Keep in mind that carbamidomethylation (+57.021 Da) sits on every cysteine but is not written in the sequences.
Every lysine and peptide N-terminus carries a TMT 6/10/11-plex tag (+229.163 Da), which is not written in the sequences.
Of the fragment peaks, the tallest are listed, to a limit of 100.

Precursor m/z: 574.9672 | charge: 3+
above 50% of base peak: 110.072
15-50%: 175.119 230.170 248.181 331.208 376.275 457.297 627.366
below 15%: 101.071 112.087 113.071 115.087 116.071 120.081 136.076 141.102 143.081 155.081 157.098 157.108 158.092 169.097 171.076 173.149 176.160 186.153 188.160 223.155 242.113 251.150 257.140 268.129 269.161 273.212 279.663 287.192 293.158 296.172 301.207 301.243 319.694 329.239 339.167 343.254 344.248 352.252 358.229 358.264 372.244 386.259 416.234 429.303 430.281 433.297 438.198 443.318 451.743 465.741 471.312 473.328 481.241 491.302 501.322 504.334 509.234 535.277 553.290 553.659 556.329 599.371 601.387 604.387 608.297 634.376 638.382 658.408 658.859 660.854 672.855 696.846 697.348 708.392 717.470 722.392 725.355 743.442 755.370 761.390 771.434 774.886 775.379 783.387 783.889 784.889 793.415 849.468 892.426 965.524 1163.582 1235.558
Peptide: no reliable match
Neutral mass: 1721.880 Da

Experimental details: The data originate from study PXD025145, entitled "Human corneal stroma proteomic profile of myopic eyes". Source organism: Homo sapiens. Cleavage enzyme: trypsin. For these measurements the instrument was Q Exactive and fragmentation was done by HCD.